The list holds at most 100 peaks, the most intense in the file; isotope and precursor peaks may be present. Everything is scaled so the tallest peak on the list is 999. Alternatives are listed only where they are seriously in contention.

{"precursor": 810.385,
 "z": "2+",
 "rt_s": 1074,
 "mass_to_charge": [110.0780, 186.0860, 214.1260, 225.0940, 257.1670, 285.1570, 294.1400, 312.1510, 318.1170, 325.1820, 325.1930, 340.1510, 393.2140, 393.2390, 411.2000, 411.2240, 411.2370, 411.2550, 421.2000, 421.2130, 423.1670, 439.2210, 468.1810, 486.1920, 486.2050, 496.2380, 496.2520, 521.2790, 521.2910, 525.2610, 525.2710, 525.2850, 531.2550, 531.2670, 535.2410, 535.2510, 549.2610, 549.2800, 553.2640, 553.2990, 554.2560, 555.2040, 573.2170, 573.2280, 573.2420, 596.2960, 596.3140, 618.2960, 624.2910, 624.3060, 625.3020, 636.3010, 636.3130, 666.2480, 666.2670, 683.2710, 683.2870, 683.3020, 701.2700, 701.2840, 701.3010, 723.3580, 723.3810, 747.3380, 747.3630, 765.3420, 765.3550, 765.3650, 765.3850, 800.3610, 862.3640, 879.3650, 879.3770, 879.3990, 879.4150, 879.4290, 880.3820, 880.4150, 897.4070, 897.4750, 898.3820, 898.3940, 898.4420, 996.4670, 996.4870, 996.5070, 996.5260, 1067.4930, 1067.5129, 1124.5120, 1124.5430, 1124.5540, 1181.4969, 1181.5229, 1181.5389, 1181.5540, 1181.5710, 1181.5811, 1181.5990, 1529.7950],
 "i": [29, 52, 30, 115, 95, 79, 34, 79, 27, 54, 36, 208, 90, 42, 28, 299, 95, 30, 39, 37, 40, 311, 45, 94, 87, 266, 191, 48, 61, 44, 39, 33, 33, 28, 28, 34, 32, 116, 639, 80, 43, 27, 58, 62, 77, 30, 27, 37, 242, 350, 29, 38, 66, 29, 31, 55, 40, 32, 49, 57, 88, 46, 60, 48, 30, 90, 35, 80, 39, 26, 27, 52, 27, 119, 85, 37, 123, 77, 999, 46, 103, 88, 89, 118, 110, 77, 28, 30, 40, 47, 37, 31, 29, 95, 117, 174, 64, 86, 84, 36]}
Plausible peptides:
  [-17.0265]-QDLVGGAVPVQSHSEN 99%
Molecular formula: C68H106N20O26 | Calculated monoisotopic mass: 1618.7587 Da | Protein match: Tumor necrosis factor receptor superfamily member 19 (TNFRSF19, Q9NS68) | Residues: 353-368 | Species: Homo sapiens
Peak annotations: int. GGA = 186.0860, int. VGGA = 285.1570, a3 = 312.1510, b3 = 340.1510, a4 = 411.2240, b4-H2O = 421.2130, b4 = 439.2210, y4-H2O = 468.1810, y4 = 486.1920, b5 = 496.2380, y10-H2O++ = 525.2610, a6 = 525.2710, b6-H2O = 535.2510, int. PVQSH = 549.2800, b6 = 553.2640, y11-NH3++ = 554.2560, y5 = 573.2280, b7 = 624.3060, b13++ = 636.3130, y6-H2O = 683.2710, y6 = 701.2840, b8 = 723.3580, y7 = 800.3610, y8-H2O = 879.3990, y8-NH3 = 880.3820, y8 = 897.4070, y9 = 996.4670, y10 = 1067.5129, y11 = 1124.5430, y12 = 1181.5540

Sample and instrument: organism=Homo sapiens. Conditions of this sample: run type: fraction series; strain: IHW09090; material: HLA-homozygous B lymphoblastoid cells; medium: RPMI with 15% fetal bovine serum and sodium pyruvate; extract: HLA-DQ-bound peptides (SPVL3 antibody affinity eluate); fraction: RP-HPLC fraction 19. Data were acquired on peptides that had not been treated with a protease. Instrument of acquisition: TripleTOF 5600.